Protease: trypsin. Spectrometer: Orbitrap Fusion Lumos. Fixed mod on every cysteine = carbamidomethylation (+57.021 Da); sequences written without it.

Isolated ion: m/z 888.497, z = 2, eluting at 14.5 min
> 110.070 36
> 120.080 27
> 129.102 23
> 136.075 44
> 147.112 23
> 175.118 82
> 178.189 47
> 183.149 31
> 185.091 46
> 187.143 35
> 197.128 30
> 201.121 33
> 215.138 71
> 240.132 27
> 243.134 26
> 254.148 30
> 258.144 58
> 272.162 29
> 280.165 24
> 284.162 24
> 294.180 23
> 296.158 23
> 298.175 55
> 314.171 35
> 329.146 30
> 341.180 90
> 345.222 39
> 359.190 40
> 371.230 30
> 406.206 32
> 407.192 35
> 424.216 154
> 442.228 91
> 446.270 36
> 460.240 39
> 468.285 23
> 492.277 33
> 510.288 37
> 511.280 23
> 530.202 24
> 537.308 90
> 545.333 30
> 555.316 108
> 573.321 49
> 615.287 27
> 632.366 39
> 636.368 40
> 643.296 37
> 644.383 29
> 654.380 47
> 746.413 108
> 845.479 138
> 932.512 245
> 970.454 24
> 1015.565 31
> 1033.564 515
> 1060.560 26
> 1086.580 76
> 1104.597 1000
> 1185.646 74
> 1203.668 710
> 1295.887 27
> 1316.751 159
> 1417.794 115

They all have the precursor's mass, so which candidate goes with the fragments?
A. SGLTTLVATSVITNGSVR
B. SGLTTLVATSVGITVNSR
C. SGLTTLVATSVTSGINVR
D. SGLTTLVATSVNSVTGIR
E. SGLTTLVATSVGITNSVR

D, that is, SGLTTLVATSVNSVTGIR.

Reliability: 0.99
Peaks accounted for: 175.118 is y1, 345.222 is y3, 446.270 is y4, 545.333 is y5, 632.366 is y6, 746.413 is y7, 845.479 is y8, 932.512 is y9, 1033.564 is y10, 1104.597 is y11, 1203.668 is y12, 1316.751 is y13, 1417.794 is y14, 258.144 is b3, 359.190 is b4, 460.240 is b5, 573.321 is b6, 1086.580 is y11-H2O, 1185.646 is y12-H2O, 240.132 is b3-H2O, 341.180 is b4-H2O, 442.228 is b5-H2O, 555.316 is b6-H2O, 654.380 is b7-H2O, 187.143 is int(LT-CO), 197.128 is int(LT-H2O), 201.121 is int(VT), 215.138 is int(LT), 371.230 is int(VTGI)